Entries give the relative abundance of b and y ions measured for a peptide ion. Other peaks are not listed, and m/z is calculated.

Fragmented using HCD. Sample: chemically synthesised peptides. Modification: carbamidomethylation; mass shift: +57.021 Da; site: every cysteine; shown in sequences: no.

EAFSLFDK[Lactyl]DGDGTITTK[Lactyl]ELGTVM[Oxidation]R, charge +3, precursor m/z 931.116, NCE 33
175.119 26 y1
201.087 23 b2
322.154 18 y2
348.155 14 b3
421.223 17 y3
435.187 8 b4
511.271 6 y8++
522.270 24 y4
548.271 11 b5
561.795 3 y9++
579.292 100 y5
692.376 52 y6
695.340 7 b6
810.367 6 b7
821.419 64 y7
1010.483 7 b8
1021.535 30 y8
1122.582 47 y9
1125.510 8 b9
1223.630 49 y10
1297.558 5 b11
1336.714 6 y11
1354.580 5 b12
1455.627 5 b13
1568.712 3 b14

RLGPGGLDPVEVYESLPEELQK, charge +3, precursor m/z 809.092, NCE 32
147.113 33 y1
270.192 4 b2
275.171 5 y2
372.200 1 y6++
383.714 5 b8++
388.255 5 y3
432.240 20 b9++
481.775 8 b10++
517.298 27 y4
546.296 16 b11++
595.830 24 b12++
646.341 4 y5
651.394 12 b7
732.367 3 y12++
743.393 100 y6
766.421 46 b8
856.477 27 y7
863.473 10 b9
943.509 25 y8
962.542 9 b10
1072.552 23 y9
1078.542 2 y20++
1091.584 54 b11
1190.653 15 b12
1235.615 25 y10
1334.684 13 y11
1353.716 2 b13
1482.759 3 b14
1569.791 3 b15

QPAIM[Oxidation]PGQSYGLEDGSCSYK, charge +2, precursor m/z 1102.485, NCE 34
147.113 65 y1
226.119 41 b2
297.156 97 b3
310.176 84 y2
397.208 100 y3
410.240 36 b4
557.275 36 b5
701.292 41 y6
1115.467 60 y10
1550.643 24 y14

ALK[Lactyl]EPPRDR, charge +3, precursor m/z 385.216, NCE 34
175.119 28 y1
185.128 5 b2
223.627 1 y3++
272.154 7 y4++
290.146 4 y2
320.680 100 y5++
385.201 11 y6++
385.245 3 b3
446.247 1 y3
485.259 57 y7++
541.801 12 y8++
543.300 4 y4
640.353 12 y5
769.395 2 y6
969.511 1 y7

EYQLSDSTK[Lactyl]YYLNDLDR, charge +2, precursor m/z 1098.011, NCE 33
175.119 52 y1
290.146 10 y2
293.113 17 b2
403.230 46 y3
421.172 52 b3
518.257 16 y4
534.256 10 b4
621.288 4 b5
632.300 45 y5
736.315 4 b6
745.384 51 y6
908.447 80 y7
1071.510 100 y8
1271.627 48 y9
1372.674 31 y10
1459.706 54 y11
1574.733 42 y12
1661.765 75 y13
1774.849 27 y14

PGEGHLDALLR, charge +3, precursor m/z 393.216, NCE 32
155.081 14 b2
175.119 100 y1
239.606 12 b5++
288.203 7 y2
296.148 5 b6++
341.146 4 b4
350.721 1 y6++
353.661 5 b7++
389.180 1 b8++
401.287 3 y3
419.251 8 y7++
445.722 1 b9++
447.761 7 y8++
472.324 13 y4
478.204 16 b5
502.264 2 b10++
512.283 2 y9++
540.793 24 y10++
587.351 31 y5
591.289 1 b6
700.435 16 y6
777.353 2 b8
837.494 1 y7
894.516 1 y8

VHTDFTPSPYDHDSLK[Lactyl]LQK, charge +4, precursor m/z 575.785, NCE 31
119.071 1 b2++
138.089 1 y2++
147.113 29 y1
194.631 1 y3++
237.135 36 b2
275.171 13 y2
300.642 1 b5++
338.182 10 b3
351.166 7 b6++
388.255 10 y3
394.747 1 y6++
399.693 1 b7++
440.226 1 y10+++
453.209 31 b4
472.577 12 y11+++
491.735 1 b9++
520.790 7 y8++
533.939 12 y13+++
567.621 1 y14+++
578.304 5 y9++
588.372 9 y4
600.278 49 b5
638.295 1 b16+++
659.836 13 y10++
701.325 24 b6
701.456 3 y5
708.362 100 y11++
751.878 25 y12++
788.488 11 y6
800.404 33 y13++
850.928 1 y14++
885.410 1 b8
903.515 11 y7
982.463 1 b9
1032.500 1 y17++
1040.573 11 y8
1077.510 1 b18++
1155.600 10 y9
1318.664 1 y10
1415.717 1 y11
1502.749 1 y12

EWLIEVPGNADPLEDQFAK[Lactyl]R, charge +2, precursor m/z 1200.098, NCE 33
175.119 13 y1
316.129 27 b2
375.235 2 y2
429.213 29 b3
542.297 8 b4
593.341 3 y4
671.340 9 b5
721.399 27 y5
770.408 3 b6
815.397 6 y14++
836.426 8 y6
864.931 2 y15++
965.469 4 y7
1078.553 2 y8
1175.605 100 y9
1290.632 7 y10
1361.670 5 y11
1475.713 4 y12
1532.734 8 y13
1629.787 94 y14
1728.855 6 y15
1857.898 4 y16

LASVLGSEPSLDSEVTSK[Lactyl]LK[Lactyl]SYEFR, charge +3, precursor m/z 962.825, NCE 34
175.119 25 y1
185.128 12 b2
226.119 1 y3++
272.160 7 b3
322.187 40 y2
371.229 13 b4
451.224 22 y6++
451.230 22 y3
484.313 6 b5
507.766 2 y7++
541.334 1 b6
607.824 3 y8++
614.293 25 y4
628.366 2 b7
651.340 1 y9++
701.325 100 y5
757.409 7 b8
901.441 70 y6
941.494 3 b10
1014.525 61 y7
1054.578 2 b11
1065.534 1 y17++
1169.605 4 b12
1214.642 24 y8
1301.674 34 y9
1385.679 6 b14
1402.721 47 y10
1484.748 2 b15
1501.790 13 y11
1585.796 2 b16
1630.832 3 y12
1672.828 2 b17
1717.864 4 y13
1832.891 3 y14

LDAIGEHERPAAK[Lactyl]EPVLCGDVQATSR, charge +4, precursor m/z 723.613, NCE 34
175.119 16 y1
229.118 12 b2
262.151 5 y2
281.651 2 y5++
300.155 17 b3
331.185 2 y6++
363.199 16 y3
413.239 2 b4
417.209 2 y8++
434.236 42 y4
487.588 3 b13+++
530.602 4 b14+++
553.767 2 y10++
562.294 62 y5
562.953 5 b15+++
595.302 2 b11++
595.976 2 b16+++
630.820 3 b12++
661.363 35 y6
716.348 2 y13++
730.878 28 b13++
736.362 4 b7
776.390 14 y7
795.400 100 b14++
816.406 4 y14++
833.411 58 y8
843.926 46 b15++
865.405 5 b8
893.460 54 b16++
950.002 17 b17++
1021.506 8 b9
1058.528 3 b19++
1189.596 4 b11
1260.633 6 b12
1431.690 2 y13
1460.749 4 b13
1589.792 12 b14

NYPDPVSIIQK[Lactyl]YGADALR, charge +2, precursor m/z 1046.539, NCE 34
175.119 37 y1
278.114 16 b2
288.203 6 y2
359.240 39 y3
375.166 12 b3
474.267 7 y4
545.304 8 y5
602.326 36 y6
765.389 51 y7
801.946 9 y14++
965.505 43 y8
1093.564 65 y9
1206.648 100 y10
1319.732 34 y11
1406.764 94 y12
1505.832 12 y13
1602.885 60 y14
1717.912 12 y15
1814.965 26 y16

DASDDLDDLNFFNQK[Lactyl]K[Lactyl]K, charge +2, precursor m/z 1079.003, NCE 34
147.113 22 y1
187.071 73 b2
274.103 31 b3
347.229 99 y2
389.130 36 b4
504.157 38 b5
547.345 100 y3
617.241 16 b6
675.404 33 y4
732.268 9 b7
789.446 78 y5
847.295 14 b8
936.515 66 y6
960.379 5 b9
1083.583 57 y7
1197.626 49 y8
1221.491 5 b11
1310.710 21 y9
1425.737 18 y10
1540.764 26 y11

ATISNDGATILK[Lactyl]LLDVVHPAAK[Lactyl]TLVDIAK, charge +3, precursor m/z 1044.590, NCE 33
147.113 19 y1
173.092 28 b2
218.150 35 y2
286.176 7 b3
331.234 25 y3
373.208 11 b4
446.261 32 y4
545.329 13 y5
599.856 4 y11++
602.278 4 b6
629.338 4 b12++
658.413 9 y6
659.299 5 b7
668.385 6 y12++
717.919 1 y13++
759.461 11 y7
767.454 4 y14++
824.967 4 y15++
881.509 5 y16++
938.051 11 y17++
959.577 7 y8
1030.614 11 y9
1038.109 10 y18++
1094.651 9 y19++
1101.651 11 y10
1151.193 4 y20++
1198.704 100 y11
1201.717 7 y21++
1265.746 3 y23++
1335.763 40 y12
1423.797 2 y26++
1434.832 23 y13
1530.863 3 y28++
1533.900 11 y14
1648.927 16 y15
1762.011 17 y16
1875.095 9 y17